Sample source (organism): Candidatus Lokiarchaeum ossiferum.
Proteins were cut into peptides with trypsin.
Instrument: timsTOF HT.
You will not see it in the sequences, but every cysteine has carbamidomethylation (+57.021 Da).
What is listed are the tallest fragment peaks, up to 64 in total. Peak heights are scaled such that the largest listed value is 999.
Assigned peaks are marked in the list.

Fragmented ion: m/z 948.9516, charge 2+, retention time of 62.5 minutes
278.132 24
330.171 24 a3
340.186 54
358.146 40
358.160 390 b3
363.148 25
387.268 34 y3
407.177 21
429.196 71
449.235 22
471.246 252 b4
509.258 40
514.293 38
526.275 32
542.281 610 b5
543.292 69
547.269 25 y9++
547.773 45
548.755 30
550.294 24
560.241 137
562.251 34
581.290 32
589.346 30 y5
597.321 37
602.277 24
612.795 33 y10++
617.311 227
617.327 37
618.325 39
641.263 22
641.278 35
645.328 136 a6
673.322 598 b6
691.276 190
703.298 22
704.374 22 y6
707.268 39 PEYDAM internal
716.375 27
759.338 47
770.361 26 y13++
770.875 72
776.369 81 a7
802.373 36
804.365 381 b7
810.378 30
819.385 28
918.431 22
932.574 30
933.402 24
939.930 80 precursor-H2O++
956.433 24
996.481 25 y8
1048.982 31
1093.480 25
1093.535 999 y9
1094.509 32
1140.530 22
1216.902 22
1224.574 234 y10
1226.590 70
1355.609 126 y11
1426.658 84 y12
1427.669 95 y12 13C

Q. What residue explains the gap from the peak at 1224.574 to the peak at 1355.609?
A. Here the gap is 131.035, a match for methionine (M) with its residue mass of 131.040.

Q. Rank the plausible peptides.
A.
1. DELIAMMPEYDAMIVR (99%)

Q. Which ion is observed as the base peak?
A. m/z 1093.535 = y9; the last 9 residues (PEYDAMIVR), charge 1+.

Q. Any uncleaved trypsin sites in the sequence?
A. Count: 0.

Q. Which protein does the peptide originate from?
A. Glyoxylate reductase (NEF87_002044, A0ABY6HQJ2), residues 38 to 53.

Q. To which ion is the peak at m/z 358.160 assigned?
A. Ion: b3. m/z: 358.160. Corresponds to the first 3 residues (DEL), charge 1+.